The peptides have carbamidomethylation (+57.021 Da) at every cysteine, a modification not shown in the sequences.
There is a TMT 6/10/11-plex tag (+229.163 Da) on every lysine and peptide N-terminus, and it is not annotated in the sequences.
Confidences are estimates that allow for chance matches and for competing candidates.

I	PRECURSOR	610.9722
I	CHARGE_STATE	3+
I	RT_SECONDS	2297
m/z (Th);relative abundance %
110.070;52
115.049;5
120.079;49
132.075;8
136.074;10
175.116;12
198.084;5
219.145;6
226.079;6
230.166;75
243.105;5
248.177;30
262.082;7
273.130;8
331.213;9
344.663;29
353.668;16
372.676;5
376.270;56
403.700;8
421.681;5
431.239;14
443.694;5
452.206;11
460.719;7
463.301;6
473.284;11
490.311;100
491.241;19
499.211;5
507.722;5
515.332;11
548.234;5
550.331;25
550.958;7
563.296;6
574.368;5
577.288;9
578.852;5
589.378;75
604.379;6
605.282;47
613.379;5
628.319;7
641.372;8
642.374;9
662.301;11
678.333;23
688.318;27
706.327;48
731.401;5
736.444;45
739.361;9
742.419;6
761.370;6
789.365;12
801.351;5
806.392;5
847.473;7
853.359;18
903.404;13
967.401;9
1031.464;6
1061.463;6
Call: TCNTM(+15.99)NQFVNK 99%
Chemical formula: C71[13C]8H129N19[15N]2O24S2
Theoretical neutral mass: 1829.9170 Da
Backbone bonds with an ion: 10 of 10
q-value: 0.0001
Precursor neutral mass: 1829.895 Da
Stretches of unproven order: none
Assignments:
ion	m/z
y1 +K	376.270
y2 +N	490.311
y3 +V	589.378
y4 +F	736.444
y7^2 +M(+15.99)NQ	563.296
b1 +T	331.213
b2 +C	491.241
b3 +N	605.282
b4 +T	706.327
b5 +M(+15.99)	853.359
b6 +N	967.401
y2-NH3	473.284
y5-NH3	847.473
b4-H2O	688.318
b5-CH4SO	789.365
b6-CH4SO	903.404
b7-CH4SO	1031.464
a3	577.288
a4	678.333
int NQ	243.105
int M(+15.99)N	262.082
imm. F	120.079
tag ion	230.166

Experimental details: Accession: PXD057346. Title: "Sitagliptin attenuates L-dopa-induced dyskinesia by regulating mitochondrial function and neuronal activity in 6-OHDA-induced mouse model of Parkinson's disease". The sample originates from Mus musculus. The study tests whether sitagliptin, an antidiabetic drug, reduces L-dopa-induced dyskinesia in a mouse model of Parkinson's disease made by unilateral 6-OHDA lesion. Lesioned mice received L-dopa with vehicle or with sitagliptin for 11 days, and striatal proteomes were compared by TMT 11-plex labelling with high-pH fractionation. Conditions of this sample: run type: fraction series; material: striatum; mixed conditions: vehicle + L-dopa and sitagliptin + L-dopa; fraction: fraction 01. Digestion enzyme: trypsin. MS/MS on Orbitrap Exploris 240, fragmentation by HCD.